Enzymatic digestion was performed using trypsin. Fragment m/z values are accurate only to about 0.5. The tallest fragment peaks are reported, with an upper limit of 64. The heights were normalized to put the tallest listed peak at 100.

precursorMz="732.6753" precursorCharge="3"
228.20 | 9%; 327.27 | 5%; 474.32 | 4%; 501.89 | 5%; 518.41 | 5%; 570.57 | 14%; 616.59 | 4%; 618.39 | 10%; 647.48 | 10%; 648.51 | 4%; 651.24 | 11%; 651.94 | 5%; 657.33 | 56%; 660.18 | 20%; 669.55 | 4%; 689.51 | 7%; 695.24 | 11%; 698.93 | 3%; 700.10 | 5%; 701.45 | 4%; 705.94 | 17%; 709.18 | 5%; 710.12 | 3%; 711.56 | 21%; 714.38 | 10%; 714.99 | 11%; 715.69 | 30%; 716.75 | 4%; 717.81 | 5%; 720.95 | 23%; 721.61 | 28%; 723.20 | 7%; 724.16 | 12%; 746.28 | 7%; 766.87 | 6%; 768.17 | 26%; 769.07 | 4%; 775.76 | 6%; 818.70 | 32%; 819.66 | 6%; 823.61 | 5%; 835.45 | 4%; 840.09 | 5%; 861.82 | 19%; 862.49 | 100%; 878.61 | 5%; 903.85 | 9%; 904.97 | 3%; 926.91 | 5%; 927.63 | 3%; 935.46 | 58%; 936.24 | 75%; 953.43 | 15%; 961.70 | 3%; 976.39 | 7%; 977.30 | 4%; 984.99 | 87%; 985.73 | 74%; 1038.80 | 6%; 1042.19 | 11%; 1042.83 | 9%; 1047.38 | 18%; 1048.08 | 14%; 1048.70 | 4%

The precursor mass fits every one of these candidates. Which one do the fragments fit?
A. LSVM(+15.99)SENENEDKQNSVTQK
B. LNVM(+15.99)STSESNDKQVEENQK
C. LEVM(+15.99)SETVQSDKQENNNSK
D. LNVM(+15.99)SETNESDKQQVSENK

B (LNVM(+15.99)STSESNDKQVEENQK). The counts of b and y ions that match are 6 for A, 20 for B, 6 for C and 10 for D.

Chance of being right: 99%
Fragment ions: b2 at 228.20; b3 at 327.27; y8^2 at 501.89; y4 at 518.41; y10^2 at 616.59; y5 at 647.48; y5 13C at 648.51; y17^3 at 657.33; y11^2 at 660.18; y18^3 at 695.24; y12^2 at 724.16; y6 at 746.28; y13^2 at 768.17; y14^2 at 818.70; b15^2 at 840.09; y15^2 at 861.82; y16^2 at 935.46; b17^2 at 961.70; y17^2 at 984.99; y18^2 at 1042.19